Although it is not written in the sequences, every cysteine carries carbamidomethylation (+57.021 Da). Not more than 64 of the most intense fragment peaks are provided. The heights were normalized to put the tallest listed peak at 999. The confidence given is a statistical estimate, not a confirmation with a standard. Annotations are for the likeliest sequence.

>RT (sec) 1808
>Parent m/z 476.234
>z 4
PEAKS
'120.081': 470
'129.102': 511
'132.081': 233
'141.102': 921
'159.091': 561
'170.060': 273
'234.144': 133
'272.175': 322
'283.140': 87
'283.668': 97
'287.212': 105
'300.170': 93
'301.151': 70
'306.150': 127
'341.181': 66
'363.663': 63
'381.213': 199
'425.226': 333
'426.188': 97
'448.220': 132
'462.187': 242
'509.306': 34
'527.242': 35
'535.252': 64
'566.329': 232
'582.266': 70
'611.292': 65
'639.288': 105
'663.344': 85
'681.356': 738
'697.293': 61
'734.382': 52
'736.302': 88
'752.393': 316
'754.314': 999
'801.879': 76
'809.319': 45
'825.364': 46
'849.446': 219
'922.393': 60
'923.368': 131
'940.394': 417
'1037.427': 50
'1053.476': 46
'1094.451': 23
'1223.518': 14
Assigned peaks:
- y2+ +SK, 234.144
- y3+ +F, 381.213
- y4+ +K, 509.306
- y5+ +G, 566.329
- y5++, 283.668
- y6+ +N[Deamidated], 681.356
- y6++, 341.181
- y7+ +A, 752.393
- y8+ +P, 849.446
- y8++, 425.226
- y14++, 801.879
- b2+ +LW, 300.170
- b8+, 1053.476
- b8++, 527.242
- b10++ +PA, 611.292
- y1-H2O+, 129.102
- y6-H2O+, 663.344
- y7-H2O+, 734.382
- b5-NH3++, 306.150
- a2+, 272.175
- internal-N[Deamidated]GK, 301.151
- internal-N[Deamidated]GKF, 448.220
- internal-DRYF, 582.266
- imm(F), 120.081
- imm(W), 159.091
Sequence: LWGDRYFDPAN[Deamidated]GKFSK
Confidence: 0.99
Mods: deamidation on N11
Elemental formula: C89H124N22O25
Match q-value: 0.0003
Source protein: Elongation factor 2 (EEF2, P13639)
Neutral mass: 1900.907 Da
Order not fixed by the main ion series: L1-W2, G3-D8, S15-K16

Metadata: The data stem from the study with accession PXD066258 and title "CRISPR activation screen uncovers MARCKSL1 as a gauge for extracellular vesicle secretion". Source organism: Homo sapiens. The peptides come from proteins digested with trypsin. Fragmentation used: HCD.